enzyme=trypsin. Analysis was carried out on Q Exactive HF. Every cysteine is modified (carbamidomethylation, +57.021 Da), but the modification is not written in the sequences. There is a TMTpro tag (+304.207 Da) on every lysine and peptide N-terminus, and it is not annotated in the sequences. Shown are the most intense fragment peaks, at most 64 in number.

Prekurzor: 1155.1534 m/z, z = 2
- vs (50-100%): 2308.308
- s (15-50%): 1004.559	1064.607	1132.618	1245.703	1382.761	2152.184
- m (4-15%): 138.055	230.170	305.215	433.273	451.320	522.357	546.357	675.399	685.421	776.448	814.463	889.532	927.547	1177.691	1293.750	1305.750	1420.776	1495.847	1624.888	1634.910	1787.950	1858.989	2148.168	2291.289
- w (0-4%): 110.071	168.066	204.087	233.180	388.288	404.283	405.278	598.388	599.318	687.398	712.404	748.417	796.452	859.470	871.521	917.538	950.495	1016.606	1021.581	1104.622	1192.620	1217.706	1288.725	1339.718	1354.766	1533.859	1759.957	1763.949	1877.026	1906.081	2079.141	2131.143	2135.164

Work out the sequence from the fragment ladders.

The uncharged mass of the precursor at m/z 1155.1534 (2+) is 2308.292 Da.

With water plus a proton (19.018) as the starting point, the y ladder from the C-terminus reads:
y1 451.320: +432.302 = K(+304.21)
y2 522.357: +71.037 = A
y3 685.421: +163.064 = Y
y4 814.463: +129.042 = E
y5 927.547: +113.084 = L/I
y6 1064.607: +137.060 = H
y7 1177.691: +113.084 = L/I
y8 1305.750: +128.059 = Q
y9 1420.776: +115.026 = D
y10 1533.859: +113.083 = L/I
y11 1634.910: +101.051 = T
y12 1763.949: +129.039 = E
y13 1877.026: +113.077 = L/I
From: last y ion; to: whole peptide (MH+); difference: 432.27 = Q with the terminal +304.21

From the N-terminus, the b series, with one proton (1.007) as its origin:
b1 433.273: +432.266 = Q with the terminal +304.21
b2 546.357: +113.084 = L/I
b3 675.399: +129.042 = E
b4 776.448: +101.049 = T
b5 889.532: +113.084 = L/I
b6 1004.559: +115.027 = D
b7 1132.618: +128.059 = Q
b8 1245.703: +113.085 = L/I
b9 1382.761: +137.058 = H
b10 1495.847: +113.086 = L/I
b11 1624.888: +129.041 = E
b12 1787.950: +163.062 = Y
b13 1858.989: +71.039 = A
Spacing between the final b ion and MH+ minus water: 432.30 = K(+304.21)

The match is QLETIDQLHLEYAK (calculated mass 2308.292 Da). Caveat: nothing in these steps tells L from I.

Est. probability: 0.99
Assigned peaks:
  451.32 y1
  522.36 y2
  685.42 y3
  814.46 y4
  927.55 y5
  1064.61 y6
  1177.69 y7
  1305.75 y8
  1420.78 y9
  1533.86 y10
  1634.91 y11
  1763.95 y12
  1877.03 y13
  433.27 b1
  546.36 b2
  675.40 b3
  776.45 b4
  889.53 b5
  1004.56 b6
  1132.62 b7
  1245.70 b8
  1382.76 b9
  1495.85 b10
  1624.89 b11
  1787.95 b12
  1858.99 b13
  796.45 y4-H2O
  1288.73 y8-NH3
  871.52 b5-H2O
  405.28 a1
  1104.62 a7
  1217.71 a8
  1354.77 a9
  1759.96 a12
  110.07 Imm-H
  305.22 intact tag